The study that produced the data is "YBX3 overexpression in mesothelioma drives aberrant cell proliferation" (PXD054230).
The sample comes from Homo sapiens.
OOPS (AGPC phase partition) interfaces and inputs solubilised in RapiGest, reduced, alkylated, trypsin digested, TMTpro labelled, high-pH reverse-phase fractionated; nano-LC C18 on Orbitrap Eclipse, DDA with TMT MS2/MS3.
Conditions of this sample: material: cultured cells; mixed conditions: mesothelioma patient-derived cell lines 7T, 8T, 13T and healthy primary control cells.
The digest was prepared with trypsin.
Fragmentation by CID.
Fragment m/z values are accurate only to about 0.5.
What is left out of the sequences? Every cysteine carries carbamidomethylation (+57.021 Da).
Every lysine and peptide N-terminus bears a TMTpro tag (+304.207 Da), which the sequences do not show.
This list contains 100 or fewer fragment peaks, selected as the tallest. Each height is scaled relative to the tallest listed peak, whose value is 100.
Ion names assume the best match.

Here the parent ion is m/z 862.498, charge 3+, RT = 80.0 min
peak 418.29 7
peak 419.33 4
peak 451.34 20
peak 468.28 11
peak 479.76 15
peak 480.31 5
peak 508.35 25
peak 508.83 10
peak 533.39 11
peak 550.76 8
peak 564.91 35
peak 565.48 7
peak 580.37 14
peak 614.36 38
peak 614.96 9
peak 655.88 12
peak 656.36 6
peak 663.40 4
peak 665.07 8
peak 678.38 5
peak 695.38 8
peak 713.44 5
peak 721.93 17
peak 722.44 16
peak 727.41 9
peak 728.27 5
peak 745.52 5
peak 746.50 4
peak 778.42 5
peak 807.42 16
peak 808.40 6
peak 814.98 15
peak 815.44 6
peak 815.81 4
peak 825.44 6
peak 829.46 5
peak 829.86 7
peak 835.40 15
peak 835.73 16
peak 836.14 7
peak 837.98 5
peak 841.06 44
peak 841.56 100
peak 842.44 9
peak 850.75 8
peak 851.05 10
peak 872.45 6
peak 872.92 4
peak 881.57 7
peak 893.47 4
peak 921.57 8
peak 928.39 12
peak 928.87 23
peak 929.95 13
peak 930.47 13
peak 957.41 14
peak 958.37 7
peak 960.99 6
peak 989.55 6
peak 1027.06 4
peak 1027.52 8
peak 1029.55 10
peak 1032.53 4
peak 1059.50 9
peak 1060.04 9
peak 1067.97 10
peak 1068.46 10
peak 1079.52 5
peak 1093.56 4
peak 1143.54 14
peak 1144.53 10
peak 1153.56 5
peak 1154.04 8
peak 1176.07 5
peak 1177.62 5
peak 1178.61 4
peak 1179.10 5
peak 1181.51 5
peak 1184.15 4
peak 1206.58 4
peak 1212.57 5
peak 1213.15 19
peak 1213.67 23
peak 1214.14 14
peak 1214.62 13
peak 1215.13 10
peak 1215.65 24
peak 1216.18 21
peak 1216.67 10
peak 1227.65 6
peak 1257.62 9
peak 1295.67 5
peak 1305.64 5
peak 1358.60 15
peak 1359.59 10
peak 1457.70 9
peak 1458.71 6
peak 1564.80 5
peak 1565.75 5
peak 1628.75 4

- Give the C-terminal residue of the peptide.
  That is lysine (K).

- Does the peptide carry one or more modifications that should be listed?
  No modifications to list.

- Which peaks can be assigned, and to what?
  b1 (418.29) | y1 (451.34) | b2 (533.39) | y11 3+ or b3-H2O (614.36) | b9-H2O 2+ (655.88) | b9 2+ (665.07) | b4-H2O (727.41) | b4-H2O iso1 (728.27) | b4 (745.52) | y5-H2O (807.42) | y9 2+ (814.98) | y5 (825.44) | b6 (957.41) | b6 iso1 (958.37) | y13 2+ (1027.52) | b13 2+ (1032.53) | b14 2+ (1067.97) | b8 (1215.65) | y6 (1257.62)

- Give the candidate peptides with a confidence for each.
  IDVLDPEELKSESAK, probability 0.95

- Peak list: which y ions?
  y1, y5, y6, y9 and y13.

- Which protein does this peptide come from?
  Protein PBDC1 (PBDC1, Q9BVG4), residues 84 to 98.